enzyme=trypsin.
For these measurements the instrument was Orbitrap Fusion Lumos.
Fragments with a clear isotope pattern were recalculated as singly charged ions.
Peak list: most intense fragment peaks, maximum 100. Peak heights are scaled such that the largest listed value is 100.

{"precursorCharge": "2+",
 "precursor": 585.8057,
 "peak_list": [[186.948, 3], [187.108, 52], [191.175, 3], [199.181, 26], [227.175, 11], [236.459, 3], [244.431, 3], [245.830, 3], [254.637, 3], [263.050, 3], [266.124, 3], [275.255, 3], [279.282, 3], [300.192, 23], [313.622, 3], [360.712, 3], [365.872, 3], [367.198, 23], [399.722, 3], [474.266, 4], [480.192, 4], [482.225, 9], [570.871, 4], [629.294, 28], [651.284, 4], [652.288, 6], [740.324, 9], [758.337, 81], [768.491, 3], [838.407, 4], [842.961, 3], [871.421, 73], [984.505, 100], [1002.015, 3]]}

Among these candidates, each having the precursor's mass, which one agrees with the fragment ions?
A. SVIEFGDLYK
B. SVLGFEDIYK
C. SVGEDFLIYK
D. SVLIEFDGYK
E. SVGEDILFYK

Selected: D, SVLIEFDGYK. Ion matches (b and y): 4 for A, 4 for B, 3 for C, 8 for D and 3 for E.

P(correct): 0.99
Assignments: b2 at 187.108 | LI-CO internal at 199.181 | LI internal at 227.175 | b3 at 300.192 | y3 at 367.198 | y4 at 482.225 | y5 at 629.294 | y6-H2O at 740.324 | y6 at 758.337 | y7 at 871.421 | y8 at 984.505